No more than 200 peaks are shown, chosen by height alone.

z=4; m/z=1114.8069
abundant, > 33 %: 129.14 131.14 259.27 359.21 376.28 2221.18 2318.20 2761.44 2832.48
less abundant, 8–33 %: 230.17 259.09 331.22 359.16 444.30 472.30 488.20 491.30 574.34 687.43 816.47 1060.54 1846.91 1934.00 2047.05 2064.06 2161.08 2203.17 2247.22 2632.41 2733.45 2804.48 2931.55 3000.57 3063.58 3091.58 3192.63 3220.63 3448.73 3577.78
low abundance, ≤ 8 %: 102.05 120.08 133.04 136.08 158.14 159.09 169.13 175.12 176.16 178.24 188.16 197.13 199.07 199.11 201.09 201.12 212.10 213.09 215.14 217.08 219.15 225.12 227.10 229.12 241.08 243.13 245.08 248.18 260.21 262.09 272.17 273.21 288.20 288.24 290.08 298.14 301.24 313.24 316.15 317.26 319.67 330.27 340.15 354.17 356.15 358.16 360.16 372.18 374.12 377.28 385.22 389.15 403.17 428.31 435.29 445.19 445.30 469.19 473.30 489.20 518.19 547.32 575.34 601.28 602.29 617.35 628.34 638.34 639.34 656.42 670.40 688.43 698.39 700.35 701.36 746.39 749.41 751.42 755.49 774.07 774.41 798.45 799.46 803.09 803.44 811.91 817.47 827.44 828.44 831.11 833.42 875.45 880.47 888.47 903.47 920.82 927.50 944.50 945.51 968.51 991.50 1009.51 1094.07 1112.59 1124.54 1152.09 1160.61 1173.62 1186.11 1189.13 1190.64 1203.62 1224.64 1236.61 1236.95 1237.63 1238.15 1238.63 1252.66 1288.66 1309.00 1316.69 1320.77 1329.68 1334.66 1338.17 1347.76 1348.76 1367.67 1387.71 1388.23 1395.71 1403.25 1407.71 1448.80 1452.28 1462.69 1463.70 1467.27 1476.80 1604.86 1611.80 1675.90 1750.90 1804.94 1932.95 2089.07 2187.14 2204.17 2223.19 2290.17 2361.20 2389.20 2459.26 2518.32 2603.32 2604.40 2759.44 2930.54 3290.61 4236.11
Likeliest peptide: (tmt)-EIPEEYK(tmt)EQAEELRN(deam)SLIEAVC(cam)ELDEELM(ox)DK(tmt), probability 75%; else (tmt)-EIPEEYK(tmt)EQAEELR(cit)NSLIEAVC(cam)ELDEELM(ox)DK(tmt), probability 5%; else (tmt)-EIPEEYK(tmt)EQAEELRNSLIEAVC(cam)ELDEELM(ox)DK(tmt) isolated at M+1, probability 5%
Taxon: Bacillus subtilis; Neutral mass: 4455.198 Da
Assigned peaks (best match): E immonium at 102.05, reporter ion at 129.14, reporter ion at 131.14, C(cam) immonium at 133.04, Y immonium at 136.08, cleaved tag at 230.17, int(N(deam)SL-18) at 298.14, int(N(deam)SL) at 316.15, y3(2+) at 319.67, a1 at 331.22, int(ELD-18) at 340.15, int(EEL-18) at 354.17, int(PEE) at 356.15, int(ELD) at 358.16, b1 at 359.21, int(EEL) at 372.18, int(DEE) at 374.12, y1 at 376.28, y1 iso1 at 377.28, int(LRN(deam)) at 385.22, int(VC(cam)E) at 389.15, int(C(cam)EL) at 403.17, a2 at 444.30, a2 iso1 at 445.30, b2 at 472.30, b2 iso1 at 473.30, y2 at 491.30, int(C(cam)ELD) at 518.19, y3-64 at 574.34, y3-64 iso1 at 575.34, y3 at 638.34, y3 iso1 at 639.34, a4 at 670.40, y4-64 at 687.43, y4-64 iso1 at 688.43, b4 at 698.39, y4 at 751.42, y5-64 at 816.47, y5-64 iso1 at 817.47, b5 at 827.44, b5 iso1 at 828.44, y5 at 880.47, b19(3+) at 920.82, b20(3+) at 944.50, y6-64 at 945.51, y6-18 at 991.50, y6 at 1009.51, y7-64 at 1060.54, y7 at 1124.54, y8-64 at 1173.62, y8 at 1237.63, y8 iso1 at 1238.63, b7 at 1347.76, b7 iso1 at 1348.76, a8 at 1448.80, y10-64 at 1462.69, y10-64 iso1 at 1463.70, b8 at 1476.80, b9 at 1604.86, b10 at 1675.90, b11 at 1804.94, b12 at 1934.00, b13 at 2047.05, b14 at 2203.17, b14 iso1 at 2204.17, b15 at 2318.20, y19-64 at 2459.26, b17 at 2518.32, b21 at 2930.54, y25-18 at 3448.73

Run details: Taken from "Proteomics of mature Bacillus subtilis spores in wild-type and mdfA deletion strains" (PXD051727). Sample from Bacillus subtilis PY79. Digestion protease: trypsin. Data acquired on Orbitrap Fusion.